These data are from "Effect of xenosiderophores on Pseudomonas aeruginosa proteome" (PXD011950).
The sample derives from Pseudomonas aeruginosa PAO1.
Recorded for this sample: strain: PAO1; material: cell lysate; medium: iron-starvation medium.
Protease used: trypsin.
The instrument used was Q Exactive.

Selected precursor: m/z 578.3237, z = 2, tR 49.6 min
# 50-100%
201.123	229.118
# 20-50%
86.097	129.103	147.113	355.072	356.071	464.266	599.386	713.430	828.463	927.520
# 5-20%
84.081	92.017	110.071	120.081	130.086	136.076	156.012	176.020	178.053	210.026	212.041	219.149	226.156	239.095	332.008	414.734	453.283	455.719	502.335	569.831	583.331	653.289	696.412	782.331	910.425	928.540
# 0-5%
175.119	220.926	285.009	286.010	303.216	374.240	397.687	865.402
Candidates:
1) DIVDNPKNIK: 0.99
Elemental formula: C50H86N14O17; Calculated monoisotopic mass: 1154.6295 Da; Precursor mass error: +2.9 ppm; Bonds covered: 7 of 9; Protein: Probable TonB-dependent receptor (PA5505, Q9HT68); Neutral mass: 1154.633 Da; Order not shown by the fragments: D1-I2, N8-I9
Peak labels: 201.123 a2 | 229.118 b2 | 129.103 y1-18 | 828.463 y7 | 464.266 y8^2 | 927.520 y8 | 599.386 y5 | 86.097 imm. L/I | 713.430 y6 | 147.113 y1 | 84.081 imm. K-17 | 130.086 y1-17 | 226.156 int(PK) | 453.283 int(PKNI) | 502.335 y4 | 414.734 y7^2 | 374.240 y3